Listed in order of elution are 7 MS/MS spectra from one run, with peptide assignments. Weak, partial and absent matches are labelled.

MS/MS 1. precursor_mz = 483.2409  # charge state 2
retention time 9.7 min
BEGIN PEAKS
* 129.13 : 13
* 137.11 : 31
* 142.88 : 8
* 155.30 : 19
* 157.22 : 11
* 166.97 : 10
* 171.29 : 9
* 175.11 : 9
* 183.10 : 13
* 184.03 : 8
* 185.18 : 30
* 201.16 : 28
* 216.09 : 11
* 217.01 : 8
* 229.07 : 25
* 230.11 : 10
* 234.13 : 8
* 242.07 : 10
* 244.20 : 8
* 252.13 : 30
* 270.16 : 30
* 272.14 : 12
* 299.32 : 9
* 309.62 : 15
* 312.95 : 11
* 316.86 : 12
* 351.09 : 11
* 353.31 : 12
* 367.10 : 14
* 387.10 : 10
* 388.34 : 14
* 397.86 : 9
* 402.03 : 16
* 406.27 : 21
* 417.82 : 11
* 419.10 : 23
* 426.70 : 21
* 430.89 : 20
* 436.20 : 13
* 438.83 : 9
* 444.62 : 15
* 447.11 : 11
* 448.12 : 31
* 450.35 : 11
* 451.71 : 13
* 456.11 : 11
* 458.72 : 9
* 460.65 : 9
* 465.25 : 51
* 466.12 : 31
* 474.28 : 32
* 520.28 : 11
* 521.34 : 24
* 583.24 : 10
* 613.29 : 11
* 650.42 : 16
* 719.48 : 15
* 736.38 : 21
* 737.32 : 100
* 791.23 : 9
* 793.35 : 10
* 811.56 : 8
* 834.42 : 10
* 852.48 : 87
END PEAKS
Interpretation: LDSEDK[+8.0142]DK[+8.0142] [0.99]
Modifications: a heavy SILAC label on K6 and a heavy SILAC label on K8
Elemental formula: C26[13C]12H64N6[15N]4O18
Calculated mass: 964.4684 Da
Error: -1.2 ppm
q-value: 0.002
Protein: Elongation factor 2 (EEF2, P13639)
Assigned peaks: y(1)-H2O+ (137.11); y(1)+ (155.30); a(2)+ (201.16); b(2)+ (229.07); y(2)+ (270.16); y(3)+ (406.27); precursor-H2O++ (474.28); y(4)+ (521.34); y(5)+ (650.42); y(6)+ (737.32); b(7)-H2O+ (793.35); b(7)+ (811.56); y(7)+ (852.48)

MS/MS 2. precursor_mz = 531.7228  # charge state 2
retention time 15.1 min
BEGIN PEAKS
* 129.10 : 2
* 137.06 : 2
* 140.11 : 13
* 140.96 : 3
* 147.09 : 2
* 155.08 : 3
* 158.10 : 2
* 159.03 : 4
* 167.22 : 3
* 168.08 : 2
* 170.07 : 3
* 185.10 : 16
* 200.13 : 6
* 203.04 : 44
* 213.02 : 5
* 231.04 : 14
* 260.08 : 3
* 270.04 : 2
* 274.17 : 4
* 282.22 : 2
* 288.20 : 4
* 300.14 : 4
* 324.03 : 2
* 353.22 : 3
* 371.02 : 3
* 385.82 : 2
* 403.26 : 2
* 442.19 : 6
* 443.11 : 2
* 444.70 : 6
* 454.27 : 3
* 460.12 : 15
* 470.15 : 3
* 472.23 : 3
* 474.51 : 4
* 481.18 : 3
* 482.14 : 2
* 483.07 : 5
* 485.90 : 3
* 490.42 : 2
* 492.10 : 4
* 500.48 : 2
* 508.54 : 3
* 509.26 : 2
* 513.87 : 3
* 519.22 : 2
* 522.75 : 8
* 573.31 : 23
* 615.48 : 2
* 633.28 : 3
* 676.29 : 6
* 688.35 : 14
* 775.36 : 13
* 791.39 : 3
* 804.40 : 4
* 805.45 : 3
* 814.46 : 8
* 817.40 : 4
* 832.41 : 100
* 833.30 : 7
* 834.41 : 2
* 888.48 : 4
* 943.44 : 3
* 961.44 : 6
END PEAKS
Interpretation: TEGSDLC[+57.0215]DR[+10.0083] [0.99]
Modifications: carbamidomethylation on C7 and a heavy SILAC label on R9
Elemental formula: C33[13C]6H65N9[15N]4O19S
Calculated mass: 1061.4323 Da
Error: -1.2 ppm
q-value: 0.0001
Protein: Dolichyl-diphosphooligosaccharide--protein glycosyltransferase subunit 1 (RPN1, P04843)
Assigned peaks: y(1)-H2O+ (167.22); y(1)+ (185.10); a(2)+ (203.04); b(2)+ (231.04); a(3)+ (260.08); y(2)-H2O+ (282.22); b(3)+ (288.20); y(2)+ (300.14); y(3)-H2O+ (442.19); y(3)+ (460.12); b(5)-H2O+ (472.23); precursor-H2O++ (522.75); y(4)+ (573.31); y(5)+ (688.35); y(6)+ (775.36); y(7)-H2O+ (814.46); y(7)+ (832.41); y(7)+ isotope (833.30); y(8)-H2O+ (943.44); y(8)+ (961.44)

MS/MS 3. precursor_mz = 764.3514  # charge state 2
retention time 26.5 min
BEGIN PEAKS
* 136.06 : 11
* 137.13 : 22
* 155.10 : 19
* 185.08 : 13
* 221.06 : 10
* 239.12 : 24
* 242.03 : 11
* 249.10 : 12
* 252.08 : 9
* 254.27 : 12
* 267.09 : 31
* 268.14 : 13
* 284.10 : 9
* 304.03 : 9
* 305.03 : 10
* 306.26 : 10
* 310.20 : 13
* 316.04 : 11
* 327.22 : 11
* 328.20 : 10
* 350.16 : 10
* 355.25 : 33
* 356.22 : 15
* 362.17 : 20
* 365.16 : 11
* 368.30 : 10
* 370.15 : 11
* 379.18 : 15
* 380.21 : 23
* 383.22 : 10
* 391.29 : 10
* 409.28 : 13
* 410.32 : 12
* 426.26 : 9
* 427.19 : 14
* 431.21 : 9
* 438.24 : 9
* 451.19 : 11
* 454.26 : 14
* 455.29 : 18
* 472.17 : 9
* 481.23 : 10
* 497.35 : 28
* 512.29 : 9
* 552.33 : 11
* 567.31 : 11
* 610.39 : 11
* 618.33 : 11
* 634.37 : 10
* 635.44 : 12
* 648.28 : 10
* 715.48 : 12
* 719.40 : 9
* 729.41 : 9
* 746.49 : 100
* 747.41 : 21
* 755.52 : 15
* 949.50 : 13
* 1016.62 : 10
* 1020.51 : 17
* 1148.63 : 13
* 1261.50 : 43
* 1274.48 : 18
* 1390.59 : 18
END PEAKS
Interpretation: HELQANC[+57.0215]YEEVK[+8.0142] [0.99]
Modifications: carbamidomethylation on C7 and a heavy SILAC label on K12
Elemental formula: C58[13C]6H98N16[15N]2O23S
Calculated mass: 1526.6915 Da
Error: -2.1 ppm
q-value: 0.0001
Protein: Cofilin-1 (CFL1, P23528)
Assigned peaks: imm(Y) (136.06); y(1)-H2O+ (137.13); y(1)+ (155.10); a(2)+ (239.12); b(2)-H2O+ (249.10); y(2)+ (254.27); b(2)+ (267.09); b(3)-H2O+ (362.17); y(3)-H2O+ (365.16); b(3)+ (380.21); y(3)+ (383.22); b(7)++ (427.19); y(4)+ (512.29); precursor-H2O++ (755.52); y(7)+ (949.50); y(8)+ (1020.51); y(9)+ (1148.63); y(10)+ (1261.50); b(10)+ (1274.48); y(11)+ (1390.59)

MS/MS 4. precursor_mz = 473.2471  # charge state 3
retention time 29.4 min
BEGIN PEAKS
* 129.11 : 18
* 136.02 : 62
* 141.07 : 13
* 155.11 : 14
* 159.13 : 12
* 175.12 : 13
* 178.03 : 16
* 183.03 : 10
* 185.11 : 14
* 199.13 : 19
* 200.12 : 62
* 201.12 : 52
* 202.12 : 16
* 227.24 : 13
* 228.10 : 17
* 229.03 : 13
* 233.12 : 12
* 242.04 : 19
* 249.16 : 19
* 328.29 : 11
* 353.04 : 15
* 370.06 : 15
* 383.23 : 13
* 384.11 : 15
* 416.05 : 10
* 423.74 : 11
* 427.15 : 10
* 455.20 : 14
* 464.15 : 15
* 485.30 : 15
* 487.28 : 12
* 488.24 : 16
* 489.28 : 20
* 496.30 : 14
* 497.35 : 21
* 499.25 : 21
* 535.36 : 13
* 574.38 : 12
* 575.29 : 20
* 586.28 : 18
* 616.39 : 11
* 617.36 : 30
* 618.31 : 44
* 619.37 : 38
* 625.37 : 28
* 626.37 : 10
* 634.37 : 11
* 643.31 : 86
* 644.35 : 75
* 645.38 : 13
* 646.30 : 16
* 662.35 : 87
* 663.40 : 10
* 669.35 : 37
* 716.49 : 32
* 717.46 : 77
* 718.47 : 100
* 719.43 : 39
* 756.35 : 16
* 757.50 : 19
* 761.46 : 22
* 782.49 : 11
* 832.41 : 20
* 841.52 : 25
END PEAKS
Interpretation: K[+8.0142]AFSGYLGTDQSK[+8.0142] [0.99]
Modifications: a heavy SILAC label on K1 and a heavy SILAC label on K13
Elemental formula: C50[13C]12H96N12[15N]4O21
Calculated mass: 1416.7220 Da
Error: -1.8 ppm
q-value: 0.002
Protein: S-formylglutathione hydrolase (ESD, P10768)
Assigned peaks: imm(Y) (136.02); y(1)+ (155.11); y(2)+ (242.04); y(4)+ (485.30); b(5)+ (499.25); y(5)+ (586.28); y(6)+ (643.31); b(6)+ (662.35); b(6)+ isotope (663.40); y(7)+ (756.35); b(8)+ (832.41)

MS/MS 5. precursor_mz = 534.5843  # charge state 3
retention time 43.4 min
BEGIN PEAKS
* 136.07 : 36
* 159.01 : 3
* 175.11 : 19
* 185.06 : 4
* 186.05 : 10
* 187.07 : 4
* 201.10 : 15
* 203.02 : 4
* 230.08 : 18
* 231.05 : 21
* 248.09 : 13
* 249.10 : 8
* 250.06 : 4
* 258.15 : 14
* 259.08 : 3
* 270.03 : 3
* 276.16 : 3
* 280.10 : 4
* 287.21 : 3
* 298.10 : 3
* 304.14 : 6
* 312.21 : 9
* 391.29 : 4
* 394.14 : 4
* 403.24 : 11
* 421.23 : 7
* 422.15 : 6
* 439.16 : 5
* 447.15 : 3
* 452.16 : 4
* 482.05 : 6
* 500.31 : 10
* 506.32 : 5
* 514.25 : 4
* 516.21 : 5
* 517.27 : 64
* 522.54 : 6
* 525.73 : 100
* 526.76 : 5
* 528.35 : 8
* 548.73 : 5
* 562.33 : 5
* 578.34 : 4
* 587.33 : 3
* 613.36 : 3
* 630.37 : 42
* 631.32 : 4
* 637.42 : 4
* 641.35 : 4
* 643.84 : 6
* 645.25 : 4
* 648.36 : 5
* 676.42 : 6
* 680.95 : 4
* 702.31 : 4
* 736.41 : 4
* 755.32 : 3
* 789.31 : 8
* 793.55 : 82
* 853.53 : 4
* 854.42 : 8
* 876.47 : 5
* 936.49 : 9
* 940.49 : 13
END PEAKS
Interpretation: EWIEC[+57.0215]AHGIGYTR[+10.0083] [0.45]; alternatively something unlisted [0.55]
Assigned peaks: imm(Y) (136.07); imm(W) (159.01); y(1)+ (185.06); b(2)-H2O+ (298.10); y(4)+ (506.32); b(9)++ (548.73); y(10)++ (587.33); y(11)++ (643.84); y(6)+ (676.42); b(6)+ (789.31)

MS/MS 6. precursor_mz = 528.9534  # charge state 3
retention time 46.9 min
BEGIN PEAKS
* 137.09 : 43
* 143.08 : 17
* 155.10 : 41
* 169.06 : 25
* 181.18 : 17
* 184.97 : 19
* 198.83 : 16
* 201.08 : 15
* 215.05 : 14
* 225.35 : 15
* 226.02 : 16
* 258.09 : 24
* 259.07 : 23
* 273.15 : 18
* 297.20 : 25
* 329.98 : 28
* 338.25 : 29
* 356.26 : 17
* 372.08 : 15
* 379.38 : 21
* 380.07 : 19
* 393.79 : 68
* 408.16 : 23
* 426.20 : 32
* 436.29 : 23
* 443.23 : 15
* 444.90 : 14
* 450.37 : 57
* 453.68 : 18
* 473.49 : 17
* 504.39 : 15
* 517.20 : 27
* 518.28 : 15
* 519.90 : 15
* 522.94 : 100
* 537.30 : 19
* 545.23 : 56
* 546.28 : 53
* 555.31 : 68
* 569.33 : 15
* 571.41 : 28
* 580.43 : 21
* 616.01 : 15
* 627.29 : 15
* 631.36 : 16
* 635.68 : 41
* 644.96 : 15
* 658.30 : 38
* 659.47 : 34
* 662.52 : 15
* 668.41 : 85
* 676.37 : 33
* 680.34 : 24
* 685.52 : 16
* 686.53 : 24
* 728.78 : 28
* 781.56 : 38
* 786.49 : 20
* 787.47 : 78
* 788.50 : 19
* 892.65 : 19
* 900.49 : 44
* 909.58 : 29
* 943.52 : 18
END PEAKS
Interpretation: QPAEHLQLLEEAAK[+8.0142] [0.99]
Modifications: a heavy SILAC label on K14
Elemental formula: C63[13C]6H113N17[15N]2O23
Calculated mass: 1583.8399 Da
Error: -0.9 ppm
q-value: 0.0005
Protein: DNA replication licensing factor MCM5 (MCM5, P33992)
Assigned peaks: y(1)-H2O+ (137.09); y(1)+ (155.10); y(3)+ or b(3)+ (297.20); b(7)-H2O++ (393.79); b(4)-H2O+ or y(4)-H2O+ (408.16); b(4)+ or y(4)+ (426.20); b(8)-H2O++ (450.37); precursor-H2O+++ (522.94); y(5)-H2O+ (537.30); b(5)-H2O+ (545.23); y(5)+ (555.31); b(10)-H2O++ or y(10)-H2O++ (571.41); y(10)++ or b(10)++ (580.43); b(11)++ or y(11)++ (644.96); y(6)+ (668.41); b(6)+ (676.37); b(12)++ or y(12)++ (680.34); y(7)+ (781.56); y(8)+ (909.58)

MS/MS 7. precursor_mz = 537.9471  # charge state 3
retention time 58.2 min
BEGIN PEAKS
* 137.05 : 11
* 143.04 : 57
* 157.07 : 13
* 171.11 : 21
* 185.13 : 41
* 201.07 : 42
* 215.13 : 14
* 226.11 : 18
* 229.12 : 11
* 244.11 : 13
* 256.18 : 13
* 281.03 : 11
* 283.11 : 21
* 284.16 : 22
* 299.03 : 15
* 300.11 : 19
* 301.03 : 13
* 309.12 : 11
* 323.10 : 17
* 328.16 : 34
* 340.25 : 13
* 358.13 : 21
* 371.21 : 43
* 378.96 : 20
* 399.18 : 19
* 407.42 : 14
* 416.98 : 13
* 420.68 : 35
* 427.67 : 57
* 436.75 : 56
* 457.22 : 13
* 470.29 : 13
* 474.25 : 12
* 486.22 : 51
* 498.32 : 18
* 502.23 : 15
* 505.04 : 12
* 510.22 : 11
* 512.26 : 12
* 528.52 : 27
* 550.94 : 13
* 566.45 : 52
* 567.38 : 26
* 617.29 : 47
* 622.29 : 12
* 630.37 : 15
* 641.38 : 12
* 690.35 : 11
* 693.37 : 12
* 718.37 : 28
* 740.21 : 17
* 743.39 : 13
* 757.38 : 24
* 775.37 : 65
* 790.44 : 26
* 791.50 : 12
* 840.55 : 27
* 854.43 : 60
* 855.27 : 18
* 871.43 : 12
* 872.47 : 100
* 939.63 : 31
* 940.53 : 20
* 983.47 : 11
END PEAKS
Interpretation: AVLVDLEPGTMDSVR[+10.0083] [0.99]
Modifications: a heavy SILAC label on R15
Elemental formula: C62[13C]6H116N14[15N]4O24S
Calculated mass: 1610.8213 Da
Error: -1.2 ppm
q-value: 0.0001
Assigned peaks: a(2)+ (143.04); b(2)+ (171.11); y(1)+ (185.13); a(3)+ (256.18); y(2)+ or b(3)+ (284.16); y(5)++ (309.12); y(3)+ (371.21); y(8)++ (436.75); a(5)+ (470.29); y(4)+ (486.22); b(5)+ (498.32); y(5)+ (617.29); y(6)+ (718.37); y(7)-H2O+ (757.38); y(7)+ (775.37); y(8)+ (872.47); y(9)-H2O+ (983.47)

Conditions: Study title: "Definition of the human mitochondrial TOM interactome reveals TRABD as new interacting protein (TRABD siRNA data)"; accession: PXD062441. Sample origin: Homo sapiens. Digestion protease: trypsin. Fragment spectra were generated by HCD and measured on Orbitrap Ascend. The fragment scans are low resolution (about ±0.5 m/z).